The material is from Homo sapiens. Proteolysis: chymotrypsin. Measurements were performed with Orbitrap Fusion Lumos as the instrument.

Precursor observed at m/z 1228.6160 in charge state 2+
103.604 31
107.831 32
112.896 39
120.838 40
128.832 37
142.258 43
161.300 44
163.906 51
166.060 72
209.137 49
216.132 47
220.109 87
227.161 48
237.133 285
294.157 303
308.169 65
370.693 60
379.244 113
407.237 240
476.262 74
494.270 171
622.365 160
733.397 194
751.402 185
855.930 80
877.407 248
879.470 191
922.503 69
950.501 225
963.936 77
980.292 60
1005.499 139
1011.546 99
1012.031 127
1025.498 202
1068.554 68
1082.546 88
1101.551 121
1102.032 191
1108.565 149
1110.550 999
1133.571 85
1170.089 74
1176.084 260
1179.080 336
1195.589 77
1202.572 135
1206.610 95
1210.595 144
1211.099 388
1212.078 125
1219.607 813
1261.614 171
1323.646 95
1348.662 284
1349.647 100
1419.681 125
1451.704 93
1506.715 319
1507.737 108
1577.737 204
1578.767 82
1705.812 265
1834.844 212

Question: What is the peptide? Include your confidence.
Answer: VHGLSKEQASASGAQKGRTQGGSQS - near certain

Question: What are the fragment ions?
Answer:
877.407,y9
1005.499,y10
1133.571,y11
1261.614,y13
1348.662,y14
1419.681,y15
1506.715,y16
1577.737,y17
1705.812,y18
1834.844,y19
1025.498,y21²⁺
1110.550,y23²⁺
1179.080,y24²⁺
237.133,b2
294.157,b3
407.237,b4
494.270,b5
622.365,b6
751.402,b7
879.470,b8
950.501,b9
1108.565,b11
1195.589,b12
1323.646,b14
1451.704,b15
1011.546,b20²⁺
1068.554,b22²⁺
1176.084,b24²⁺
1101.551,y23-H2O²⁺
1102.032,y23-NH3²⁺
1170.089,y24-H2O²⁺
476.262,b5-H2O
733.397,b7-H2O
209.137,a2
379.244,a4
922.503,a9
1219.607,prec-H2O²⁺
216.132,int(SK)
308.169,int(HGL)

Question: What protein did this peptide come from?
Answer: Semenogelin-2 (SEMG2, Q02383), residues 168 to 192.

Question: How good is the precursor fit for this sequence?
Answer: That is an error of +0.4 ppm, since the calculated m/z is 1228.6155.

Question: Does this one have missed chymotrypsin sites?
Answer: The sequence shows 1: after L4.

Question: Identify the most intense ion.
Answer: Ion y23²⁺ is the peak at m/z 1110.550: the last 23 residues (GLSKEQASASGAQKGRTQGGSQS), charge 2+.